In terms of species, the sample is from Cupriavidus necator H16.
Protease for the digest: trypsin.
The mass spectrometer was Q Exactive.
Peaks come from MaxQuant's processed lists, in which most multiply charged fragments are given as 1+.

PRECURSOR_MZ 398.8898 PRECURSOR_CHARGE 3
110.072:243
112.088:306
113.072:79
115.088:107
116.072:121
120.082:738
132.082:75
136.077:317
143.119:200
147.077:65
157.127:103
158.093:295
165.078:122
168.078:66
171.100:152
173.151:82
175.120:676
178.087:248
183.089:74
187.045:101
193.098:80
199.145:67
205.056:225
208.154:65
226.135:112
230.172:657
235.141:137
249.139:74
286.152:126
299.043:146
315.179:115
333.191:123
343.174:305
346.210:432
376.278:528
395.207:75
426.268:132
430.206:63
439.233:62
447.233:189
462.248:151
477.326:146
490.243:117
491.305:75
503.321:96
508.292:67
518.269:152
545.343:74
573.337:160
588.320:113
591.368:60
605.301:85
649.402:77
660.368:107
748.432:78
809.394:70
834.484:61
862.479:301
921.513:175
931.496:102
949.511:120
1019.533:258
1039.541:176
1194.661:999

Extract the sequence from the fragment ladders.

Precursor neutral mass is 1193.648 Da (m/z 398.8898, charge state 3+).

y ladder from the C-terminus, baseline water + proton = 19.018:
y1 175.120: +156.102 = R
y3 333.191: +158.071 = a gap (could be A + S, or G + T, in either order)
y4 447.233: +114.042 = N
y5 518.269: +71.036 = A
y6 605.301: +87.032 = S
y8 809.394: +204.093 = a gap (could be F + G, in either order)
From the final y ion to the whole peptide (MH+): 385.26 = R with the terminal +229.16

b series (read from the N-terminus; start 1.007, a proton):
b(n) 748.432: +747.425 = an open gap
b(n) 862.479: +114.047 = N
b(n) 949.511: +87.032 = S
Step from the last b ion to MH+ less water: 227.13 = a gap (could be A + R, or L/I + N, or Q + V, in either order)

The complement of y 175.120 lies 71.03 from b 949.511: A

What the steps support is [TMT6plex]-R[204.093 Da]SANSAR; they leave the rest open.

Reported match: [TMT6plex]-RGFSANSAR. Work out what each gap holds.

204.093 Da is GF, whose residues add up to 204.090.
Total: 1193.647 Da calculated, 1193.648 Da from the precursor.

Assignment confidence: firm
Assigned peaks: 175.12 [y1], 333.19 [y3], 447.23 [y4], 518.27 [y5], 605.30 [y6], 809.39 [y8], 748.43 [b5], 862.48 [b6], 949.51 [b7], 158.09 [y1-NH3], 315.18 [y3-H2O], 430.21 [y4-NH3], 426.27 [b2-NH3], 573.34 [b3-NH3], 660.37 [b4-NH3], 931.50 [b7-H2O], 834.48 [a6], 921.51 [a7], 1194.66 [precursor], 112.09 [imm R-NH3], 120.08 [imm F], 230.17 [cleaved tag]